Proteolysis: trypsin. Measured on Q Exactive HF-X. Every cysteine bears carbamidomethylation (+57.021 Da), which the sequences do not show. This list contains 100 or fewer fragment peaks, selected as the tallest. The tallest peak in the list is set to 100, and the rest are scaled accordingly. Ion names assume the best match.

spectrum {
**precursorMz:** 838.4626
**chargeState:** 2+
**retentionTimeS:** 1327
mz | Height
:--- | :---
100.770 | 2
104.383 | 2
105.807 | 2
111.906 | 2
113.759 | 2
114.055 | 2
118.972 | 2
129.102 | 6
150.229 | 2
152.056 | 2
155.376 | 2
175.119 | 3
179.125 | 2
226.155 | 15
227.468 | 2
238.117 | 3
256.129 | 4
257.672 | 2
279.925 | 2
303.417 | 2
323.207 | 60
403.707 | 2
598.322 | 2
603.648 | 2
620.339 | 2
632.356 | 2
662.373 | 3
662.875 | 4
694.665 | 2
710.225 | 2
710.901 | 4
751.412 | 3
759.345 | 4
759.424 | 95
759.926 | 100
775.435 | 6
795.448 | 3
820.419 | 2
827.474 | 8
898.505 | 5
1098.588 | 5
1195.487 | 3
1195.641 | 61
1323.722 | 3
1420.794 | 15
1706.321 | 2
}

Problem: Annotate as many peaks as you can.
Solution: 175.12 y1; 226.16 internal-PK; 238.12 b3-H2O; 256.13 b3; 323.21 internal-PPK; 598.32 y11++; 620.34 internal-PPKPAE; 662.37 y12++; 662.88 y12++ isotope; 710.90 y13++; 759.42 y14++; 759.93 y14++ isotope; 827.47 y7; 898.51 y8; 1098.59 y10; 1195.64 y11; 1420.79 y13

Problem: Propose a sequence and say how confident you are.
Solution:
  SAPPKPAEAPVSLQQR: 0.99

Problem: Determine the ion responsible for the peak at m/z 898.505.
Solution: The signal at m/z 898.505 corresponds to y8, namely the last 8 residues (APVSLQQR), charge 1+.

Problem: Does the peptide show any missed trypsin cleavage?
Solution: Missed cleavages: none.

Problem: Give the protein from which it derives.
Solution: Histone-like protein Rv3852 (hns, I6YHB0, Mycobacterium tuberculosis), residues 54 to 69.

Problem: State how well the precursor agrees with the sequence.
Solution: +3.2 ppm, based on a calculated m/z of 838.4599.